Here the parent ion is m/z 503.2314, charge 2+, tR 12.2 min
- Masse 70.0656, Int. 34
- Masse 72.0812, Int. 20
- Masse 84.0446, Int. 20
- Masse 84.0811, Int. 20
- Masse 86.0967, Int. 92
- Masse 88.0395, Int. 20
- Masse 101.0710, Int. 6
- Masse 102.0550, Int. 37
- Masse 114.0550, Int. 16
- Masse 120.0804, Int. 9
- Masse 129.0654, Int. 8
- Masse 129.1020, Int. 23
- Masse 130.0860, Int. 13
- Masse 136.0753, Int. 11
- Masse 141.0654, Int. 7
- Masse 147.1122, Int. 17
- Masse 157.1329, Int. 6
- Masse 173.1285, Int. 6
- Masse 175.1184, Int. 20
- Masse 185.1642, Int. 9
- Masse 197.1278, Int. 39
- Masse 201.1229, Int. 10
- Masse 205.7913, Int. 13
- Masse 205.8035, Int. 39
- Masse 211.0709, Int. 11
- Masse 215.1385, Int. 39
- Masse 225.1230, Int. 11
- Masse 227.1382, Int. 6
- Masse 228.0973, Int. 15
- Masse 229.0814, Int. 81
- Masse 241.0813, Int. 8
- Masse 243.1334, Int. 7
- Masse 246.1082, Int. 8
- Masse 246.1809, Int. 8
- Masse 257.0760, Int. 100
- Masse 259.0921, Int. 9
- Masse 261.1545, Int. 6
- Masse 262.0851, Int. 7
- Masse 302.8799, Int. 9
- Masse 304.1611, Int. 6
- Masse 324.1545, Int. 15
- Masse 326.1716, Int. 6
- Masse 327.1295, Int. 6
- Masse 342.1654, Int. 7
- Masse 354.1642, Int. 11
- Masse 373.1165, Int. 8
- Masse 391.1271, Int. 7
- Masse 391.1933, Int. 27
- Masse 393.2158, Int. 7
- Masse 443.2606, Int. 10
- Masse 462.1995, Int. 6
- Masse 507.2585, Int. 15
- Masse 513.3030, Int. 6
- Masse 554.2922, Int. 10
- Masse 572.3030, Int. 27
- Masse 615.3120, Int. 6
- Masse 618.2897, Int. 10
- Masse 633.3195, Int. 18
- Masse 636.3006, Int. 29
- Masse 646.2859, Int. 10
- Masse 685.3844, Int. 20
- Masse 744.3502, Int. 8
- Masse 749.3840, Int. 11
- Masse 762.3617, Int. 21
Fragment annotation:
mz,ion
147.1122,y1 +K
246.1809,y2 +V
393.2158,y3 +M[Oxidation]
507.2585,y4 +N
636.3006,y5 +E
749.3840,y6 +I
257.0760,b2 +[Delta:H(2)C(2)]-DD
129.1020,y1-H2O
130.0860,y1-NH3
443.2606,y4-CH4SO
572.3030,y5-CH4SO
618.2897,y5-H2O
685.3844,y6-CH4SO
114.0550,a1
229.0814,a2
342.1654,a3
373.1165,ENM[Oxidation]-H2O internal
391.1271,ENM[Oxidation] internal
72.0812,imm. V
84.0446,imm. E-H2O
84.0811,imm. K-NH3
86.0967,imm. L/I
88.0395,imm. D
102.0550,imm. E
Sequence: [Delta:H(2)C(2)]-DDIENM[Oxidation]VK, 85%
Precursor error: -0.2 ppm
Explained intensity: 55%
Bonds covered: 6 of 7
Source protein: Stress-70 protein, mitochondrial (Hspa9, P38647)
Observed mass: 1004.448 Da
Order not shown by the fragments: D1-D2

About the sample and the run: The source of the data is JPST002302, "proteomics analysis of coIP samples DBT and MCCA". The sample was sourced from Mus musculus. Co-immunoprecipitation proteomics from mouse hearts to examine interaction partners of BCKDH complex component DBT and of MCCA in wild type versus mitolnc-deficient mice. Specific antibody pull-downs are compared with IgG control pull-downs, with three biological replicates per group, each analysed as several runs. Sample details: genotype: wild type; treatment: IgG control pull-down. The peptides come from proteins digested with trypsin. Run on Q Exactive, fragmented with HCD.